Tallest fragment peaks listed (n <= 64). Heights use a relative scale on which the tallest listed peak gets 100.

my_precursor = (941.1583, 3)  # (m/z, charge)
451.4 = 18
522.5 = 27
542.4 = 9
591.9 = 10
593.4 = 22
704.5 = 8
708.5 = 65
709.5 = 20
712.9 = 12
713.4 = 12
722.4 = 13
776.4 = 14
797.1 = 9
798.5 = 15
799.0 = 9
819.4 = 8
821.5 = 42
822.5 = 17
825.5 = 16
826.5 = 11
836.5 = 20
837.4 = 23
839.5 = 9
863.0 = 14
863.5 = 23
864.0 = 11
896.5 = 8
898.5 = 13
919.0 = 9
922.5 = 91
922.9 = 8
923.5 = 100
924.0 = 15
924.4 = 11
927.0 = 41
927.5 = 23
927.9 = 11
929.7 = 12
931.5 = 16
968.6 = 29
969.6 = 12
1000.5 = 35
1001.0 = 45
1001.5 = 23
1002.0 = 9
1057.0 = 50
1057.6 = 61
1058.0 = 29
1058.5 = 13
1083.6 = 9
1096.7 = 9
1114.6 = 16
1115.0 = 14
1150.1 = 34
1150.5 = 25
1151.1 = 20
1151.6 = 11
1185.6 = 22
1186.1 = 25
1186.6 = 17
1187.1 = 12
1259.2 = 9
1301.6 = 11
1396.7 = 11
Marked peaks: 708.5 y4 | 1057.6 b16++ | 1001.0 b15++ | 821.5 y5 | 927.0 y14++ | 968.6 y6 | 522.5 y2 | 1150.5 b18++ | 1186.1 b19++ | 863.5 b13++ | 593.4 y3 | 709.5 y4 isotope | 451.4 y1 | 822.5 y5 isotope | 1115.0 b17++ | 713.4 b10++ or a4 | 1396.7 y10 | 1096.7 y7 | 839.5 b5-NH3 | 799.0 b12++ | 704.5 b10-H2O++
Sequence: (+304.21)-LGEHN(+0.98)IDVLEGNEQFIN(+0.98)AAK(+304.21) (confidence 0.65); (+304.21)-LGEHNIDVLEGN(+0.98)EQFIN(+0.98)AAK(+304.21) (confidence 0.10); (+304.21)-LGEHNIDVLEGNEQFIN(+0.98)AAK(+304.21) with an M+1 precursor (confidence 0.10)
Precursor neutral mass: 2820.453 Da

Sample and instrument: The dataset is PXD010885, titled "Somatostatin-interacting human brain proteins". In terms of species, the sample is from Homo sapiens. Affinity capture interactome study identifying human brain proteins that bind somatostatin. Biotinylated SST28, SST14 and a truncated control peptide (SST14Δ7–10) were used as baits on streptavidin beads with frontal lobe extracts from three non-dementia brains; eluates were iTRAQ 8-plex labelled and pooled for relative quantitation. Sample conditions: material: brain frontal lobe extract; clinical group: non-dementia postmortem; extract: streptavidin affinity capture eluate with biotinylated somatostatin peptide baits; mixed baits: SST28, SST14, SST14Δ7–10 control. The proteins had been digested by trypsin. For these measurements the instrument was Orbitrap Fusion ETD and fragmentation was done by CID. The fragment scans are low resolution (about ±0.5 m/z).